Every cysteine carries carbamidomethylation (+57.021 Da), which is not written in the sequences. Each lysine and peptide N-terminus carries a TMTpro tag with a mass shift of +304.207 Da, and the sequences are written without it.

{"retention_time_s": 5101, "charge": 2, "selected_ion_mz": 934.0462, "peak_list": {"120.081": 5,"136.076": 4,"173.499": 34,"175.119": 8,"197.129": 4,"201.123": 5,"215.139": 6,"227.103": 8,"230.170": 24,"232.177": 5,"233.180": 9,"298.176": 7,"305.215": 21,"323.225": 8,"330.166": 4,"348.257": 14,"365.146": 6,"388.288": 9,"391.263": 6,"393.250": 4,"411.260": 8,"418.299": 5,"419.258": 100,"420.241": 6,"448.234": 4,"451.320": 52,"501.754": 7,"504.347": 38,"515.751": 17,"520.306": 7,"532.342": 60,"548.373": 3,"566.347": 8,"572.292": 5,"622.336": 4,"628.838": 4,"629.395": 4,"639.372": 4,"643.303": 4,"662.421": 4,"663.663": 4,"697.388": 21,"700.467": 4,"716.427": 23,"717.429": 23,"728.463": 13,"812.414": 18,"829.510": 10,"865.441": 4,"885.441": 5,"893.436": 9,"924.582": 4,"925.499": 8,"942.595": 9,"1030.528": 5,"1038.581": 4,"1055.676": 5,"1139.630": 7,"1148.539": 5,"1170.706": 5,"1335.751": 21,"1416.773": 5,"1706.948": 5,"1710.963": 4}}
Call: NIPVTLIDMDK, probability 0.99
Modifications: only the fixed ones; Molecular formula: C71[13C]14H145N15[15N]4O24S; Theoretical neutral mass: 1866.0782 Da; Precursor error: -0.2 ppm; Backbone bonds with an ion: 10 of 10; Protein: Ganglioside-induced differentiation-associated-protein 2 (Gdap2, Q66H63); Protein positions: 359-369; Order not fixed by the main ion series: none
Explained peaks: int PV (197.129) | int VT (201.123) | int TL (215.139) | int PVT (298.176) | intact tag (305.215) | a1 (391.263) | int IPVT (411.260) | b1 (419.258) | y1 (451.320) | a2 (504.347) | b2 (532.342) | y2 (566.347) | b3 (629.395) | int PVTLID (639.372) | y3 (697.388) | a4 (700.467) | b4 (728.463) | y4 (812.414) | b5 (829.510) | b6-H2O (924.582) | y5 (925.499) | b6 (942.595) | y6 (1038.581) | b7 (1055.676) | y7 (1139.630) | b8 (1170.706) | y9 (1335.751) | b10 (1416.773)

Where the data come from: Sample from Rattus norvegicus. Enzyme used for proteolysis: trypsin. Which instrument and fragmentation? Orbitrap Fusion and HCD.